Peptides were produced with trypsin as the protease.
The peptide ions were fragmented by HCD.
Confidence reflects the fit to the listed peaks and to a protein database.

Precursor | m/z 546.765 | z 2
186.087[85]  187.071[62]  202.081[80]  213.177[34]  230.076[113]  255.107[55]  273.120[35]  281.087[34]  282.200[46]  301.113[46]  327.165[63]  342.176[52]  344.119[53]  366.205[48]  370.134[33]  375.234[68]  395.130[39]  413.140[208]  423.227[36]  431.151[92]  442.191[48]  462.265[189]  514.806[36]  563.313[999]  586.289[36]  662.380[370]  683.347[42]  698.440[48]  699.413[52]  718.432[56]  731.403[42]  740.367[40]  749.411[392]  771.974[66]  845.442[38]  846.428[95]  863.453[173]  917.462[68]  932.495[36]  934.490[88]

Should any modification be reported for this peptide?
Yes, it has carbamylation on the N-terminus.

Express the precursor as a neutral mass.
M = (m/z − 1.00728) × 2 = 1091.515 Da.

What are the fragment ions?
y3 +SLR: 375.234
y4 +S: 462.265
y5 +T: 563.313
y6 +V: 662.380
y7 +S: 749.411
y8 +N: 863.453
y9 +A: 934.490
b2 +(carb)-DA: 230.076
b3 +N: 344.119
b4 +S: 431.151
y7-H2O: 731.403
y7-H2O^2: 366.205
y8-H2O: 845.442
y8-NH3: 846.428
y8-H2O^2: 423.227
y9-NH3: 917.462
b4-H2O: 413.140
a2: 202.081
AN internal: 186.087
ANS-H2O internal: 255.107
ANS internal: 273.120

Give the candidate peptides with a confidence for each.
(carb)-DANSVTSSLR
Confidence: 99%

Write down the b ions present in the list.
b2, b3 and b4.

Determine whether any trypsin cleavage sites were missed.
Zero missed sites.

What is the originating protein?
eIF5-mimic protein 1 (BZW2, Q9Y6E2), residues 199 to 208.

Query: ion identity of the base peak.
The peak at m/z 563.313 belongs to y5, i.e. the last 5 residues (TSSLR), charge 1+.